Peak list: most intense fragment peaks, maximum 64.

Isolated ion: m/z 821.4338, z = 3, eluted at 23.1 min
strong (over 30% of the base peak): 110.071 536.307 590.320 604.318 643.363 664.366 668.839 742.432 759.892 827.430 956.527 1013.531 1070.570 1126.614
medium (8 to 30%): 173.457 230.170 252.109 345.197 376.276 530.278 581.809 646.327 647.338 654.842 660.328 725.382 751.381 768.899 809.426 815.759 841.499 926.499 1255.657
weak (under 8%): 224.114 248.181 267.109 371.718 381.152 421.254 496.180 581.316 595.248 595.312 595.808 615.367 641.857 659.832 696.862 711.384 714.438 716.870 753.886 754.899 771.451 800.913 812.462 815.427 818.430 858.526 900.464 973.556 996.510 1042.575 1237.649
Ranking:
  (tmt)-N(deam)GQLVVDNHEISVYQC(cam)K(tmt) (0.99)
PTMs: a TMT 6/10/11-plex tag on the N-terminus, deamidation on N1, carbamidomethylation on C16 and a TMT 6/10/11-plex tag on K17
Formula: C101[13C]8H174N26[15N]2O34S
Calculated mass: 2461.2677 Da
Precursor error: +4.8 ppm
Intensity explained: 87%
Bond coverage: 15 of 16
Protein: Glyceraldehyde-3-phosphate dehydrogenase, testis-specific (GAPDHS, O14556)
Residues: 135-151
Precursor neutral mass: 2461.280 Da
Residues the ladder does not order: G2-Q3
Marked peaks: 110.071 [Imm-H]; 224.114 [internal NH-28]; 230.170 [whole tag]; 252.109 [internal NH]; 267.109 [internal HE]; 345.197 [b1]; 376.276 [y1]; 381.152 [internal NHE]; 496.180 [internal DNHE]; 530.278 [b3]; 536.307 [y2]; 595.312 [b9-18^2]; 595.808 [b9-17^2]; 604.318 [b9^2]; 615.367 [a4]; 643.363 [b4]; 647.338 [y3-17]; 659.832 [b10-18^2]; 660.328 [b10-17^2]; 664.366 [y3]; 668.839 [b10^2]; 696.862 [y9^2]; 714.438 [a5]; 716.870 [b11-17^2]; 725.382 [b11^2]; 742.432 [b5]; 753.886 [y10^2]; 759.892 [b12-18^2]; 768.899 [b12^2]; 809.426 [b13-18^2]; 815.427 [precursor-18^3]; 815.759 [precursor-17^3]; 818.430 [b13^2]; 827.430 [y4]; 841.499 [b6]; 926.499 [y5]; 956.527 [b7]; 996.510 [y6-17]; 1013.531 [y6]; 1042.575 [a8]; 1070.570 [b8]; 1126.614 [y7]; 1237.649 [y8-18]; 1255.657 [y8]

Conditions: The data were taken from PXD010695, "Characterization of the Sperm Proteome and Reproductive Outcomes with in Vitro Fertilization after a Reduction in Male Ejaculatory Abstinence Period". organism=Homo sapiens. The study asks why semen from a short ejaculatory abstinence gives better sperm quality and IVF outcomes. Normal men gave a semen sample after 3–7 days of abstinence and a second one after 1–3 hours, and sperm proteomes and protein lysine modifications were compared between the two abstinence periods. Conditions of this sample: material: sperm from semen; clinical group: normal. Protease used: trypsin. Spectra were recorded on Orbitrap Fusion using HCD fragmentation.